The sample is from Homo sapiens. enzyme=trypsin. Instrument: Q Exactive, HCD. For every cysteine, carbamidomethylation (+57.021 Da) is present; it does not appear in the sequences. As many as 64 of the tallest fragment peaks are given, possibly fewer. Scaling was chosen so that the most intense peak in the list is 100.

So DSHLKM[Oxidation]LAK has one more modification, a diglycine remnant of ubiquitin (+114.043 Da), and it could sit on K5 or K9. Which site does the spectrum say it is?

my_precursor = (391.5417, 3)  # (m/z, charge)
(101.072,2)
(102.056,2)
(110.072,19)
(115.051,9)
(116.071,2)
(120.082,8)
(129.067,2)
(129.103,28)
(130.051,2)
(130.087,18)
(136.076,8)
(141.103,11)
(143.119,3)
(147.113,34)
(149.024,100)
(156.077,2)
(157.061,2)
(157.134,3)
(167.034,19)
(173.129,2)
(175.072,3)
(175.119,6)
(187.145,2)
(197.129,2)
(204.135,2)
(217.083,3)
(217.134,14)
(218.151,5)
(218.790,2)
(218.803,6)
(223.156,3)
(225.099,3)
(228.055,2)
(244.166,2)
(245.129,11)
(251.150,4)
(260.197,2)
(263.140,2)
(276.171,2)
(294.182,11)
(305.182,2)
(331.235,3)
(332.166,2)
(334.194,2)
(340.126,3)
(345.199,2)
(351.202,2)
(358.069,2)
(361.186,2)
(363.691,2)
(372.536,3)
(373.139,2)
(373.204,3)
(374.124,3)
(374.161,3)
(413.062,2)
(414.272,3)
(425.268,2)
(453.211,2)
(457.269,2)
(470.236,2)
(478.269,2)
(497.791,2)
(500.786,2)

K5 fits y1 at 147.113, y2 at 218.151 and y3 at 331.235; the alternative, K9, fails to. Site = K5; peptide = DSHLK[GG]M[Oxidation]LAK.

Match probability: 99%
Explained peaks: [(147.113, "y1"), (129.103, "y1-H2O"), (110.072, "imm(H)"), (130.087, "y1-NH3"), (218.151, "y2"), (340.126, "b3"), (414.272, "y4-CH4SO"), (331.235, "y3"), (175.072, "a2"), (453.211, "b4"), (478.269, "y4"), (332.166, "int. M[Oxidation]LA")]